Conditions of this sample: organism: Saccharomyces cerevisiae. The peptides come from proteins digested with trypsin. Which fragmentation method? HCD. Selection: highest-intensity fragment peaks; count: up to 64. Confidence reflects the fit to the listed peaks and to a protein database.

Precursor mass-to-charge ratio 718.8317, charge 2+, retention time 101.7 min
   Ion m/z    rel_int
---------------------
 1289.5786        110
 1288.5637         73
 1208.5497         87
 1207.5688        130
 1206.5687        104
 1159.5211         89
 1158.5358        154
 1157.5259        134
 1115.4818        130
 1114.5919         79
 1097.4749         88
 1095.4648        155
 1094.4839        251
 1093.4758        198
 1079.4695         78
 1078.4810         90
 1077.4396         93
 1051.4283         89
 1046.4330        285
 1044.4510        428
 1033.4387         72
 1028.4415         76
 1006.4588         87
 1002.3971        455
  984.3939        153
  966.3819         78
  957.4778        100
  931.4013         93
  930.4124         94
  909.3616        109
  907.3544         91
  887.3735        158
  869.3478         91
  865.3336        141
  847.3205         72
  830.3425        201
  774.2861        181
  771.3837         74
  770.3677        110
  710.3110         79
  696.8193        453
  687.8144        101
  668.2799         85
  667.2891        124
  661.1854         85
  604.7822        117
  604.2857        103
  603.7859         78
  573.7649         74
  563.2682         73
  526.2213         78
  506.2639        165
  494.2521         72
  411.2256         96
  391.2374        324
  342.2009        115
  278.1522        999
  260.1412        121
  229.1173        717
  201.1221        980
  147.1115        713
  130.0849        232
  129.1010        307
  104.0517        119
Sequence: DILSVDYTDIMK and an aluminium ion in place of three protons (+23.958 Da), position not fixed by the fragments [probable, 90%]
Ions assigned: 104.05 immonium M, 129.10 y1-H2O, 130.08 y1-NH3, 147.11 y1, 201.12 a2, 229.12 b2, 260.14 y2-H2O, 278.15 y2, 342.20 b3, 391.24 y3, 411.23 b4-H2O, 506.26 y4, 604.78 y10²⁺, 667.29 b6, 710.31 parent-NH3²⁺, 770.37 y6, 830.34 b7, 909.36 y7, 931.40 b8, 1046.43 b9, 1077.44 y9-H2O, 1095.46 y9, 1159.52 b10, 1208.55 y10